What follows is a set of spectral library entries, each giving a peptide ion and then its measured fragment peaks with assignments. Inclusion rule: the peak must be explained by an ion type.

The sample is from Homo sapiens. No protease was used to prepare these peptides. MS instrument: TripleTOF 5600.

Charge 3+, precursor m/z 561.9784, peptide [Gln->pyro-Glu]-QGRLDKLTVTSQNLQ
147.07	40	y1
260.16	12	y2
330.15	9	int(SQN)
488.79	8	b9-H2O²⁺
497.80	8	b9²⁺
548.30	16	b10²⁺
553.29	47	b5
655.86	25	b12²⁺
712.89	100	b13²⁺
713.40	9	b13²⁺+i
769.43	89	b14²⁺
794.47	22	b7
877.51	23	b8-H2O
994.56	24	b9
1067.62	10	a10
1095.62	5	b10
1406.72	20	b13-H2O
1424.79	6	b13
1519.88	57	b14-H2O
Probability: 98%

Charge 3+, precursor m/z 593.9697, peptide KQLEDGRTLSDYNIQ
102.06	2	E immonium
130.05	19	y1-NH3
136.07	8	Y immonium
147.07	33	y1
239.15	3	b2-H2O
260.16	9	y2
278.11	2	int(YN)
588.29	4	prec-NH3³⁺
613.32	2	b11-H2O²⁺
614.32	3	b5
622.32	19	b11²⁺
703.86	10	b12²⁺
752.37	3	b13-NH3²⁺
808.91	4	b14-NH3²⁺
817.42	47	b14²⁺
817.90	7	y14-NH3²⁺
827.43	2	b7
1041.56	2	b9
1225.61	2	b11-H2O
1226.62	3	b11-NH3
1243.63	5	b11
1264.59	8	y11-NH3
1378.70	3	a12
1392.65	2	y12-H2O
1406.69	4	b12
1502.74	4	b13-H2O
1503.71	8	b13-NH3
1520.74	100	b13
1615.81	5	b14-H2O
1779.89	11	prec
Probability: 99%